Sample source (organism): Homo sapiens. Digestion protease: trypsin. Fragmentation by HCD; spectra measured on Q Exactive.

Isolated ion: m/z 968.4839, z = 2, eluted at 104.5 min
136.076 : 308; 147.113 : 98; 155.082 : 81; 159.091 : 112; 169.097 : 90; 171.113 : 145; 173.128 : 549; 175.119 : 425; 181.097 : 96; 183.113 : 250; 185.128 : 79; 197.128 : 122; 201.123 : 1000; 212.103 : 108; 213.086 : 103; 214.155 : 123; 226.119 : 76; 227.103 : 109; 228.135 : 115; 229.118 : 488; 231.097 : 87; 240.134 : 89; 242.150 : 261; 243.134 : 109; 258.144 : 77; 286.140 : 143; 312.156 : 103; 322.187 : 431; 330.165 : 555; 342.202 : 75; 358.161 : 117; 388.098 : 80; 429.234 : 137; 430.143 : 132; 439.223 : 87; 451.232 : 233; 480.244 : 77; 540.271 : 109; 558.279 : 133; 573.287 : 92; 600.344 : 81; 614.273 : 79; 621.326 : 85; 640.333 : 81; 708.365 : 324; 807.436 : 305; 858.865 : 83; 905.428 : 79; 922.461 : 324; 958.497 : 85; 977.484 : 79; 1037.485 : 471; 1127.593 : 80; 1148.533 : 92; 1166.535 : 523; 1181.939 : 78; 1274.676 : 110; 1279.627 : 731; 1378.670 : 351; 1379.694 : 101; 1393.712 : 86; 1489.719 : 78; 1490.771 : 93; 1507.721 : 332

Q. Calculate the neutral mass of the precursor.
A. It is 1934.953 Da, since (m/z − 1.00728) × 2 gives that value.

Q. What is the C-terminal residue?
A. Arginine, R.

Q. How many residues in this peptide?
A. Number of residues: 17.

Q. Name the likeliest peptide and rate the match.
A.
- SLEVEVLEDDVSAVEFR, 0.99

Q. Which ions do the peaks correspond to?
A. 175.119: y1, 322.187: y2, 451.232: y3, 621.326: y5, 708.365: y6, 807.436: y7, 922.461: y8, 1037.485: y9, 1166.535: y10, 1279.627: y11, 1378.670: y12, 1507.721: y13, 201.123: b2, 330.165: b3, 429.234: b4, 558.279: b5, 905.428: y8-NH3, 1148.533: y10-H2O, 1489.719: y13-H2O, 183.113: b2-H2O, 312.156: b3-H2O, 540.271: b5-H2O, 173.128: a2, 171.113: int. AV, 229.118: int. EV, 240.134: int. VSA-H2O, 243.134: int. LE, 258.144: int. VSA, 342.202: int. LEV, 358.161: int. EVE